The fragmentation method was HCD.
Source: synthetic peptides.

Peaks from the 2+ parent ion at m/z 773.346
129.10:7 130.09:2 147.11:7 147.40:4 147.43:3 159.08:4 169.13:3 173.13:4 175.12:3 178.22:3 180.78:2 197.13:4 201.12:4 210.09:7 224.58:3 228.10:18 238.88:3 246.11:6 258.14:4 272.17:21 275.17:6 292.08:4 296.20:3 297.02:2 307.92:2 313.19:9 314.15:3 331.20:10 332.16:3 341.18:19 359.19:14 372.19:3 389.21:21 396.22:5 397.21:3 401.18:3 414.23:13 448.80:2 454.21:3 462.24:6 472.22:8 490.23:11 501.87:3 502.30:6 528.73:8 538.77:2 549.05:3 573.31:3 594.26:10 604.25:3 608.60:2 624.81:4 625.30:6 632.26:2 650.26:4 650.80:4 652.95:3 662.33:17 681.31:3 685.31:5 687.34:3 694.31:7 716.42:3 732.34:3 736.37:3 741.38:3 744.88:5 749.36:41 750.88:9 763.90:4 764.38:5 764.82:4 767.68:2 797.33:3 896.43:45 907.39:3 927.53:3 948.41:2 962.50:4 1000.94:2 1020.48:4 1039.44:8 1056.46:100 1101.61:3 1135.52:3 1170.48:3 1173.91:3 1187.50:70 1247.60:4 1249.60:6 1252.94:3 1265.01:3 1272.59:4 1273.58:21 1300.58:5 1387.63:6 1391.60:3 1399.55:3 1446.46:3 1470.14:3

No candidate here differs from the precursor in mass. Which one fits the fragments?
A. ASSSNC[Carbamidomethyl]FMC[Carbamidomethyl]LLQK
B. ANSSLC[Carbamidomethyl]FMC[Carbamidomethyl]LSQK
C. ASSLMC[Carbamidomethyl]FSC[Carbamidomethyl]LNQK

Best fit: C
Ion types: b and y; matched: 9 for A, 4 for B and 20 for C.

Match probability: 99%
Peak annotations:
129.10 y1-H2O
130.09 y1-NH3
147.11 y1
159.08 b2
173.13 int(SL-CO)
201.12 int(SL)
228.10 b3-H2O
246.11 b3
258.14 y2-NH3
275.17 y2
292.08 int(MC[Carbamidomethyl])
314.15 int(SLM-H2O)
331.20 a4
332.16 int(SLM)
341.18 b4-H2O
359.19 b4
372.19 y3-NH3
389.21 y3
462.24 a5
472.22 b5-H2O
490.23 b5
502.30 y4
528.73 y8++
594.26 y9++
632.26 b6-H2O
650.26 b6
650.80 y10++
662.33 y5
685.31 y11-H2O++
694.31 y11++
732.34 y6-NH3
749.36 y6
797.33 b7
896.43 y7
1039.44 y8-NH3
1056.46 y8
1170.48 y9-NH3
1187.50 y9
1300.58 y10